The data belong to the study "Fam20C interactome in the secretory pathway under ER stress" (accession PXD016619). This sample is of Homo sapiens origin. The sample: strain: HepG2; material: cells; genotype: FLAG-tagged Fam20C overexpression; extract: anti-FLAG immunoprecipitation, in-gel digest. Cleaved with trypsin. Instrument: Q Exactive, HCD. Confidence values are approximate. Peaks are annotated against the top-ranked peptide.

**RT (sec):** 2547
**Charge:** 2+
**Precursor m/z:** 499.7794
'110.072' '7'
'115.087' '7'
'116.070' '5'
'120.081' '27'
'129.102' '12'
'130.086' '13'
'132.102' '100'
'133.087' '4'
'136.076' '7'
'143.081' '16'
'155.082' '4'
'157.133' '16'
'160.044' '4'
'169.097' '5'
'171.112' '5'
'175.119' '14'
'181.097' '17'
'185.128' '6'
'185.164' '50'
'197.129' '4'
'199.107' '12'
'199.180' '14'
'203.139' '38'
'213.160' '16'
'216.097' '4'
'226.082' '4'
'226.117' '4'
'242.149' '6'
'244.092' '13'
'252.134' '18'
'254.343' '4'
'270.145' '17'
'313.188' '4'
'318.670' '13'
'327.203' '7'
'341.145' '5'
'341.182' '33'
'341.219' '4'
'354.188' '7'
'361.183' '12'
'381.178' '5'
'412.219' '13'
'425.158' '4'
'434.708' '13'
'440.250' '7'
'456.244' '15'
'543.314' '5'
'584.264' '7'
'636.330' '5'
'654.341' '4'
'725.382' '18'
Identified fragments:
132.102 y1
203.139 y2
543.314 y6
213.160 b2
327.203 b3
456.244 b4
654.341 b6
725.382 b7
185.128 y2-H2O
636.330 b6-H2O
185.164 a2
252.134 PTA-H2O internal
270.145 PTA internal
341.145 NEP internal
341.182 PTAA internal
412.219 PTAAA internal
Proposed sequence: VINEPTAAAL (confidence 99%)
Molecular formula: C44H75N11O15
Calculated monoisotopic mass: 997.5444 Da
Precursor error: -0.2 ppm
Share of listed intensity explained: 54%
Cleavages seen: 7 of 9
Organism: Homo sapiens
Cleavage: one end was not made by the enzyme